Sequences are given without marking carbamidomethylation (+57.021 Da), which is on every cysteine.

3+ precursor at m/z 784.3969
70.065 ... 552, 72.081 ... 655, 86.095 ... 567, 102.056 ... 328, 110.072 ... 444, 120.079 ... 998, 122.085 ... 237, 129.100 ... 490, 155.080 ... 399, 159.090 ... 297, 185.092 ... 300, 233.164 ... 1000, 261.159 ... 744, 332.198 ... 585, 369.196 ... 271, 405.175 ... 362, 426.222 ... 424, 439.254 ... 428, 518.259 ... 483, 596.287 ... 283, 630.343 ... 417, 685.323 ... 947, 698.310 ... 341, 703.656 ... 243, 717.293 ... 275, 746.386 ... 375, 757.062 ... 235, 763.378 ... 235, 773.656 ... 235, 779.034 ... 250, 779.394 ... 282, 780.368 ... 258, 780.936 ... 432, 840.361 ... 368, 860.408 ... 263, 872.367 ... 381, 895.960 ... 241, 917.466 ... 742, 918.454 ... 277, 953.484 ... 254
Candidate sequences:
1. LFAADPSGTPQEWK[Carbamyl]AVAIGGHR (25%)
Precursor neutral mass: 2350.169 Da
Peak labels:
70.065 ... 552 "imm(P)", 72.081 ... 655 "imm(V)", 86.095 ... 567 "imm(L/I)", 102.056 ... 328 "imm(E)", 110.072 ... 444 "imm(H)", 120.079 ... 998 "imm(F)", 122.085 ... 237 "unknown", 129.100 ... 490 "unknown", 155.080 ... 399 "unknown", 159.090 ... 297 "imm(W)", 185.092 ... 300 "int. PS", 233.164 ... 1000 "a2", 261.159 ... 744 "b2", 332.198 ... 585 "b3", 369.196 ... 271 "y3", 405.175 ... 362 "int. FAAD", 426.222 ... 424 "y4", 439.254 ... 428 "unknown", 518.259 ... 483 "b5", 596.287 ... 283 "unknown", 630.343 ... 417 "unknown", 685.323 ... 947 "unknown", 698.310 ... 341 "unknown", 703.656 ... 243 "unknown", 717.293 ... 275 "unknown", 746.386 ... 375 "y13^2+", 757.062 ... 235 "unknown", 763.378 ... 235 "unknown", 773.656 ... 235 "unknown", 779.034 ... 250 "unknown", 779.394 ... 282 "unknown", 780.368 ... 258 "unknown", 780.936 ... 432 "unknown", 840.361 ... 368 "unknown", 860.408 ... 263 "b9", 872.367 ... 381 "unknown", 895.960 ... 241 "unknown", 917.466 ... 742 "y17^2+", 918.454 ... 277 "unknown", 953.484 ... 254 "unknown"

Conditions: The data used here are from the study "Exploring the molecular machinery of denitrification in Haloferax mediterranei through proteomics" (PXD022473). Sampled organism(s): Haloferax mediterranei ATCC 33500. The sample: strain: R-4 (ATCC 33500); material: membrane fraction (detergent micelles); genotype: wild type; treatment: anaerobic with 50 mM nitrate (denitrifying); time: 6 days anaerobic incubation; medium: 20% salt water with 0.5% yeast extract; extract: Triton X-100 solubilised membrane proteins; method: reversed-phase peptide LC, positive ESI QTOF, Auto MS/MS. For digestion, trypsin was used. These are CID spectra.